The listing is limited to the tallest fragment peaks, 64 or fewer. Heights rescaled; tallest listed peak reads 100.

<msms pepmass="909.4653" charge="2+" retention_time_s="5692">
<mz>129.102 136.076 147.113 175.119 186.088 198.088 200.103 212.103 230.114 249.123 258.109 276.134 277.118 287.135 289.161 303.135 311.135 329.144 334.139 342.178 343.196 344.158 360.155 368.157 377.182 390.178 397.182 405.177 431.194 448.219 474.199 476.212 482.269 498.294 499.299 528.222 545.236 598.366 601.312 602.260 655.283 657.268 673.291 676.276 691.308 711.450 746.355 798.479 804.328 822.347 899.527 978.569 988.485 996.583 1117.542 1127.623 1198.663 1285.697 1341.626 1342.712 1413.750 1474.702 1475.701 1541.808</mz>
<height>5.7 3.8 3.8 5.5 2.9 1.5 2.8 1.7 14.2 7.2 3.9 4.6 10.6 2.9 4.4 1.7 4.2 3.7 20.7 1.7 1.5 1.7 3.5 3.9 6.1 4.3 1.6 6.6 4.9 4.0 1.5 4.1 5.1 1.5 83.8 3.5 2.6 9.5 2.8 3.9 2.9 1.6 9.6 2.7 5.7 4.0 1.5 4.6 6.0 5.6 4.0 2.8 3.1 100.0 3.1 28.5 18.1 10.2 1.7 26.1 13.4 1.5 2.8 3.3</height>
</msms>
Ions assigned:
y(1)+	175.119
internal GAA	200.103
a(2)+	249.123
internal EGA	258.109
b(2)+	277.118
internal AAGS	287.135
y(2)+	289.161
internal EGAA	329.144
b(3)+	334.139
a(4)+	377.182
b(4)+	405.177
a(5)+	448.219
b(5)+	476.212
y(4)-NH3+	482.269
internal PTSLV	498.294
y(4)+	499.299
y(5)+	598.366
b(7)-H2O+	602.260
b(8)-H2O+	673.291
b(8)+	691.308
y(6)+	711.450
y(7)+	798.479
b(9)-H2O+	804.328
b(9)+	822.347
y(8)+	899.527
y(9)-H2O+	978.569
y(9)+	996.583
y(10)+	1127.623
y(11)+	1198.663
y(12)+	1285.697
y(13)+	1342.712
y(14)+	1413.750
y(16)+	1541.808
Best hit: FEGAAGSAMPTSLVPINR
Match probability: 99%
Modified residues: none | Molecular formula: C79H128N22O25S | Theoretical neutral mass: 1816.9142 Da | Matched intensity: 81% | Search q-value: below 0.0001

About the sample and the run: The analysed material came from Nematostella vectensis. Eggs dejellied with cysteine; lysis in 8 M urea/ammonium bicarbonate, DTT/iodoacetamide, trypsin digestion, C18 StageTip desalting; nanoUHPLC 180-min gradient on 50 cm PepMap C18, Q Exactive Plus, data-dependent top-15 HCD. The peptides come from proteins digested with trypsin. Fragmentation was done with HCD.